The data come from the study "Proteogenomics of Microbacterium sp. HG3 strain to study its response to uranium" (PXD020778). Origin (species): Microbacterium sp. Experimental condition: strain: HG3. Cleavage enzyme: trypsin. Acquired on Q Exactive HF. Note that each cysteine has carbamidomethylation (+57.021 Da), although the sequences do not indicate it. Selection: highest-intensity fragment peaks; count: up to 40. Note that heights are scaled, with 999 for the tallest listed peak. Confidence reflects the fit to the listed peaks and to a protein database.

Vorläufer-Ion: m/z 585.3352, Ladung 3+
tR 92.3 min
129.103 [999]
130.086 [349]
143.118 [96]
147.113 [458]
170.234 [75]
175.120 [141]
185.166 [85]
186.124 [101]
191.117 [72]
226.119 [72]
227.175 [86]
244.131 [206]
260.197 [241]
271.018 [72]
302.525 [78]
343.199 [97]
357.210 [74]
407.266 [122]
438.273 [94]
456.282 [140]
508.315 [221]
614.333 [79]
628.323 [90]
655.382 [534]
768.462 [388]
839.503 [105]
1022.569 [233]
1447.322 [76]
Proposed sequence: VDKILVGGGM[Oxidation]LFTFLK - confident
Mods: oxidation on M10
Theoretical neutral mass: 1752.9848 Da
Mass error: -0.6 ppm
Intensity explained: 79%
Neutral mass: 1752.984 Da
Fragment annotation: y1-H2O = 129.103, y1-NH3 = 130.086, y1 = 147.113, int. IL = 227.175, int. DK = 244.131, y2 = 260.197, b3 = 343.199, y3 = 407.266, b4-H2O = 438.273, b4 = 456.282, y4 = 508.315, y5 = 655.382, y6 = 768.462, b9 = 839.503, y10-CH4SO = 1022.569